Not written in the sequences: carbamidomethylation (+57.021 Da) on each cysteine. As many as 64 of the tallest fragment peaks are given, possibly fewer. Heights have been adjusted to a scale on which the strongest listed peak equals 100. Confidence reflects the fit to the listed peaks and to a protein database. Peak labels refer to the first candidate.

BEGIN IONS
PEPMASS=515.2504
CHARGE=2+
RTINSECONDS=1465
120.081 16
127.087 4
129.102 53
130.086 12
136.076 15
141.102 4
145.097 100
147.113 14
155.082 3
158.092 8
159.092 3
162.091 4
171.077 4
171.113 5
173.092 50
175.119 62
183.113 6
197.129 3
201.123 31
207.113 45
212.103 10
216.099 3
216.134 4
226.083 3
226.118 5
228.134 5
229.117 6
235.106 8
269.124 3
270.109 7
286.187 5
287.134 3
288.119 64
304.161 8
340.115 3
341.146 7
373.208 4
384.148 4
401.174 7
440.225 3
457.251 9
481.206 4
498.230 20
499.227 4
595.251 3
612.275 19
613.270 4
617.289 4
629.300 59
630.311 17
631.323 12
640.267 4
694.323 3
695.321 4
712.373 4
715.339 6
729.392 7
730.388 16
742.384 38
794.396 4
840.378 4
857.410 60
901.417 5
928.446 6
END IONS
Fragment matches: 175.12 -> y1 +R, 304.16 -> y2 +E, 629.30 -> y5 +NPN, 742.38 -> y6 +I, 857.41 -> y7 +D, 928.45 -> y8 +A, 173.09 -> b2 +TA, 288.12 -> b3 +D, 158.09 -> y1-NH3, 287.13 -> y2-NH3, 401.17 -> y3-NH3, 498.23 -> y4-NH3, 612.28 -> y5-NH3, 840.38 -> y7-NH3, 155.08 -> b2-H2O, 270.11 -> b3-H2O, 145.10 -> a2, 201.12 -> int. DI-CO, 212.10 -> int. NP, 228.13 -> int. IN, 229.12 -> int. DI, 341.15 -> int. PNE
Proposed sequence: TADINPNER
Confidence in the match: near certain, 99%
Error: -2.4 ppm; Matched intensity: 62%; Backbone bonds with an ion: 6 of 8; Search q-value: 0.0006; Protein: ClbS/DfsB family four-helix bundle protein (TDE_0659, Q73PY6); Protein's organism: Treponema denticola

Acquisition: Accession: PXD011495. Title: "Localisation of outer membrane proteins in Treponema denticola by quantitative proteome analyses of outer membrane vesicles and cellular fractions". Sample from Treponema denticola ATCC 35405. SDS-PAGE for 6 min, in-gel trypsin digestion, Orbitrap (Q Exactive) LC-MS/MS, label-free quantification with MaxQuant. Sample conditions: strain: ATCC 35405. Proteins were cut into peptides with trypsin. These spectra were measured on Q Exactive.